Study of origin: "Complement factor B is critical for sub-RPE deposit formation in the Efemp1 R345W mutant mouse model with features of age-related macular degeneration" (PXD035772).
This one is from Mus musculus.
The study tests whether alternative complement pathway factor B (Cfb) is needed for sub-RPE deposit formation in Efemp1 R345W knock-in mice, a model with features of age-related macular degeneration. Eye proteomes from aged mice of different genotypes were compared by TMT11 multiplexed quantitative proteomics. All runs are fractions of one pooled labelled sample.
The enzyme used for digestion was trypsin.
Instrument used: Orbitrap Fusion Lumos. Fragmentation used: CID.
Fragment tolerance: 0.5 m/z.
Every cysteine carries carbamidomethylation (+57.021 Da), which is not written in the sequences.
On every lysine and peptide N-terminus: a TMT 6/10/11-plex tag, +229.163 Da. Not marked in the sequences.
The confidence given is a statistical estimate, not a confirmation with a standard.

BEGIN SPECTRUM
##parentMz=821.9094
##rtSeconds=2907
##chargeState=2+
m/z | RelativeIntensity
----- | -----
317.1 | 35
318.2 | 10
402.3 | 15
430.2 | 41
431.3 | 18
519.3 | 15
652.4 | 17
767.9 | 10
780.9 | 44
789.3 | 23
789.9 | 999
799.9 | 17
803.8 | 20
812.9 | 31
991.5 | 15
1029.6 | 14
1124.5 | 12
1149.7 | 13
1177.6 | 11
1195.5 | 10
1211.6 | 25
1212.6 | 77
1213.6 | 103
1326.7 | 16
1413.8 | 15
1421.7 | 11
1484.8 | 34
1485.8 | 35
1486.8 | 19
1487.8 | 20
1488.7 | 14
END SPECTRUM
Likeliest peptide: SAMTSGVQSVM[+15.9949]GSR
Assignment confidence: 0.90
Modified residues: oxidation on M11; Molecular formula: C62[13C]4H116N19[15N]O24S2; Monoisotopic mass: 1641.8017 Da; Precursor mass error: +1.5 ppm; Backbone bonds with an ion: 3 of 13; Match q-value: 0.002; Protein match: Perilipin-3 (Plin3, Q9DBG5); Residues: 171-184; Species: Mus musculus; Observed mass: 1641.804 Da; Stretches of unproven order: A2-Q8, S9-V10, M11-R14
What each peak is: 317.1 b1; 991.5 b8; 1177.6 b10; 812.9 parent-H2O(2+)